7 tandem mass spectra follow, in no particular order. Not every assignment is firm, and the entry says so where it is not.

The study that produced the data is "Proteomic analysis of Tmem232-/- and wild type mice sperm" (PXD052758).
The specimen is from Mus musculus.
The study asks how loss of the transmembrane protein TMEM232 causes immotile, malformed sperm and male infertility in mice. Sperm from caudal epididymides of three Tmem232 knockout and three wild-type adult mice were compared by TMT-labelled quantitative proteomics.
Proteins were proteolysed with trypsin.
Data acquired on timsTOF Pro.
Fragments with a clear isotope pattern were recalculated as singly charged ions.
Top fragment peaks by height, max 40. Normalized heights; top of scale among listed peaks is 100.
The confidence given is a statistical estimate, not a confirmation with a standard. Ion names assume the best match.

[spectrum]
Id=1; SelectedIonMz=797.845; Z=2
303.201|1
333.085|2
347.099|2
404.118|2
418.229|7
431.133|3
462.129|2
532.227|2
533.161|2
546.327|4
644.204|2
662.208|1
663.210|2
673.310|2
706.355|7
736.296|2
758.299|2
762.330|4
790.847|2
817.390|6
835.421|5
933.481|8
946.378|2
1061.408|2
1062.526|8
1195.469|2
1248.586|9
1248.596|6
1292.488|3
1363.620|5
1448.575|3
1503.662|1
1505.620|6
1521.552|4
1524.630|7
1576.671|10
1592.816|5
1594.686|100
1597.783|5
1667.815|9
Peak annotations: 303.20 y(3), 333.09 internal C(cam)DG, 347.10 b(3), 404.12 b(4), 418.23 y(4), 462.13 internal C(cam)DGE, 533.16 b(5), 546.33 y(5), 644.20 b(6)-H2O, 662.21 b(6), 673.31 y(12)-H2O^2, 706.36 y(6), 762.33 y(13)^2, 817.39 y(7)-NH3, 933.48 y(8), 1062.53 y(9), 1248.59 y(11), 1292.49 b(11), 1363.62 y(12), 1448.58 b(13), 1505.62 y(13)-H2O, 1594.69 p
Putative IDs:
#1 AC(cam)DGEEVQC(cam)KN(deam)GVK (very strong)
Modified residues: carbamidomethylation on C2, carbamidomethylation on C9 and deamidation on N11
Bonds covered: 11 of 13

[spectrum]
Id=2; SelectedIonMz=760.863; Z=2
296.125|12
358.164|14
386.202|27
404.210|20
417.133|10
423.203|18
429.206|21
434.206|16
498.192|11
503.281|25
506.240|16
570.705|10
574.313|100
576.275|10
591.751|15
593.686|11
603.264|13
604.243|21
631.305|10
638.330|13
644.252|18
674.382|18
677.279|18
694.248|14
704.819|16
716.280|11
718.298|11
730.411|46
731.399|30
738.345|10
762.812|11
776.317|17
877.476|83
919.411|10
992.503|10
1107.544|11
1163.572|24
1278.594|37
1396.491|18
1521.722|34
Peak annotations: 358.16 b(3), 386.20 y(3)-H2O, 404.21 y(3), 503.28 y(4), 574.31 y(5), 644.25 b(6), 730.41 y(7), 877.48 y(8), 992.50 y(9), 1163.57 y(11), 1278.59 y(12)
Putative IDs:
#1 IEDGNN(deam)FGVAVQEK (very strong)
Modified residues: deamidation on N6
Bonds covered: 8 of 13

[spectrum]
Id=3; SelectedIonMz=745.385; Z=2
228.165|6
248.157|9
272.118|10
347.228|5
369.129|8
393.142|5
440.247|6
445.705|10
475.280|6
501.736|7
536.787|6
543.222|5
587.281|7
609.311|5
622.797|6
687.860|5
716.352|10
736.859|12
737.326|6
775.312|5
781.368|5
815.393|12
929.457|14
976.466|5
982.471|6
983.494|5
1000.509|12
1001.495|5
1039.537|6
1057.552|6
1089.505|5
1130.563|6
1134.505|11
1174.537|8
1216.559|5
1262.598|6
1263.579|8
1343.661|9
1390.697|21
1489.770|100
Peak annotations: 587.28 b(10)^2, 622.80 b(11)^2, 716.35 y(6), 929.46 y(8), 1000.51 y(9), 1130.56 y(10)-NH3, 1262.60 y(11), 1343.66 b(12), 1390.70 y(12), 1489.77 p
Putative IDs:
#1 VKDFANVYVDAVK, carrying a sodium ion in place of a proton (+21.982 Da) at an undetermined site (strong)

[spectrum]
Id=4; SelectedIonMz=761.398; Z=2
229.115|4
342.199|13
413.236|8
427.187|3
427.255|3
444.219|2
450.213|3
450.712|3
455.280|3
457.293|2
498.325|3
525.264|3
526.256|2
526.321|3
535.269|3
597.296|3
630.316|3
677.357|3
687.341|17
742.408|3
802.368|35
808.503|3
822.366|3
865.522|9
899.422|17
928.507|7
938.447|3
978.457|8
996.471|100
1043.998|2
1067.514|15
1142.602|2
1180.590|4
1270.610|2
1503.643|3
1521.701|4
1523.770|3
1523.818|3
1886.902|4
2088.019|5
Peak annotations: no assignments
Putative IDs: unidentified

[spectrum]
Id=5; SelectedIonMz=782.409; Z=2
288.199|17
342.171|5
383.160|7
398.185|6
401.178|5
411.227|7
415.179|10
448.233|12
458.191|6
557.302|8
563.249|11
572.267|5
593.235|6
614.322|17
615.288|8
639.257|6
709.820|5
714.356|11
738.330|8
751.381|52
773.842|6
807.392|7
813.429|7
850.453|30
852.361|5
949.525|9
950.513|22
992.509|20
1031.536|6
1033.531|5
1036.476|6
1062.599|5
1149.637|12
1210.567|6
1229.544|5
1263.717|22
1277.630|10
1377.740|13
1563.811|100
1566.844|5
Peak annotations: 288.20 y(2), 415.18 b(4), 557.30 y(5), 614.32 y(6), 615.29 b(6), 714.36 b(7), 751.38 y(7), 813.43 b(8), 850.45 y(8), 949.53 y(9), 1062.60 y(10), 1149.64 y(11), 1377.74 y(13), 1563.81 p
Putative IDs:
#1 GEN(deam)LSLVVHGPGDIR (strong)
Modified residues: deamidation on N3
Bonds covered: 9 of 14

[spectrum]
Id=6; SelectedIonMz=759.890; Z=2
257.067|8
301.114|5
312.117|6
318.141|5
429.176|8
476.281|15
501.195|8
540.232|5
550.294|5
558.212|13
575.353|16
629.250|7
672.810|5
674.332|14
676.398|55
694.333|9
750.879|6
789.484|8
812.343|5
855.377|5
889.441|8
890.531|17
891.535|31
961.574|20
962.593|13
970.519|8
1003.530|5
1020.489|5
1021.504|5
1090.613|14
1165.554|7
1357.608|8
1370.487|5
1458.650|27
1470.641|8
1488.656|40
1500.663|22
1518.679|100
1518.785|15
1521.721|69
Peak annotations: 301.11 b(4), 429.18 b(5), 476.28 y(4), 558.21 b(6), 575.35 y(5), 629.25 b(7), 676.40 y(6), 750.88 p-H2O^2, 789.48 y(7), 890.53 y(8), 961.57 y(9), 1090.61 y(10), 1518.79 p
Putative IDs:
#1 AGN(deam)GQEATITVTVTR (strong)
Modified residues: deamidation on N3
Bonds covered: 8 of 14

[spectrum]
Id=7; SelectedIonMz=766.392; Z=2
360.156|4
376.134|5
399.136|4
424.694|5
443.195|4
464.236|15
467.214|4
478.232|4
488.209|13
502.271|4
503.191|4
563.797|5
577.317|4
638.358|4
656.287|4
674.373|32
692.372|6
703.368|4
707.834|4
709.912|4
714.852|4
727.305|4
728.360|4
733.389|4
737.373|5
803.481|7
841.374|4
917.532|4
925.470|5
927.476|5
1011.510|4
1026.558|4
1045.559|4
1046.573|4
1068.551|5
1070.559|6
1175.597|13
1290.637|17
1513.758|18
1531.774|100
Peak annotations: 360.16 internal IDM, 464.24 y(4), 478.23 b(9)^2, 488.21 b(5), 577.32 y(5), 674.37 y(6), 841.37 b(8)-NH3, 1026.56 y(9)-H2O, 1068.55 b(10), 1175.60 y(10), 1290.64 y(11), 1531.77 p
Putative IDs:
#1 GAIDMQNKPITSEK (strong)
Modified residues: none
Bonds covered: 6 of 13